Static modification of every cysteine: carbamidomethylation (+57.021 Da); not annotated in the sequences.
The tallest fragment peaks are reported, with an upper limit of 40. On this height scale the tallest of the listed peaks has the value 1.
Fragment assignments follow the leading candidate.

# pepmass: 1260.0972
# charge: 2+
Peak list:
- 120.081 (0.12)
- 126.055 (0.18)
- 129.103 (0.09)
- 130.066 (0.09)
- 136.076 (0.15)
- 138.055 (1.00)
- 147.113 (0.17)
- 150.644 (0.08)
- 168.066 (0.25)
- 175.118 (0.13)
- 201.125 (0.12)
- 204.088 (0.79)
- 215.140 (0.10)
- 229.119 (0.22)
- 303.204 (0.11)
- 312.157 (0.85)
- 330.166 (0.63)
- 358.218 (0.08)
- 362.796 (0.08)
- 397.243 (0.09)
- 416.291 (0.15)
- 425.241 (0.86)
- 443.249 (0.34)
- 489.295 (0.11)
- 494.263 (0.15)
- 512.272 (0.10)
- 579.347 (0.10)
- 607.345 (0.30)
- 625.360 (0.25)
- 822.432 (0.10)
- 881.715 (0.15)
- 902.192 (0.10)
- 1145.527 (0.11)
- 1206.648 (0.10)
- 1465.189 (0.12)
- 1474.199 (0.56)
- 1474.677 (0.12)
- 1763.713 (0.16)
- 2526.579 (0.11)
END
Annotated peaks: b_4-H2O (425.241), b_3-H2O (312.157), b_3 (330.166), b_4 (443.249), b_6-H2O (625.360), b_2 (229.119), y_1 (147.113), y_15 (1763.713), y_4 (416.291), imm. Y (136.076), a_2 (201.125), y_3 (303.204), y_9 (1145.527), y_5 (579.347), y_7 (822.432), internal-LT (215.140), y_1-H2O (129.103)
Peptide: DLTIISIADSDTEYCNEYLGVK [90%]
Chemical formula: C109H171N25O41S; Explained intensity: 48%; Protein: Dynein heavy chain, putative (Tb03.27F10.490, Q57WX6); Protein positions: 1834-1855; Residues the ladder does not order: D1-L2, I5-I7, A8-E13, Y14-C15, N16-E17, G20-V21

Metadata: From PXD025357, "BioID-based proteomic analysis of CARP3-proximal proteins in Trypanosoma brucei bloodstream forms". Derived from Trypanosoma brucei. Sample details: material: cells; time: bloodstream form. Digestion enzyme: trypsin. Measured on Q Exactive. The peak lists were processed by MaxQuant, which moves fragments of known charge to their 1+ m/z.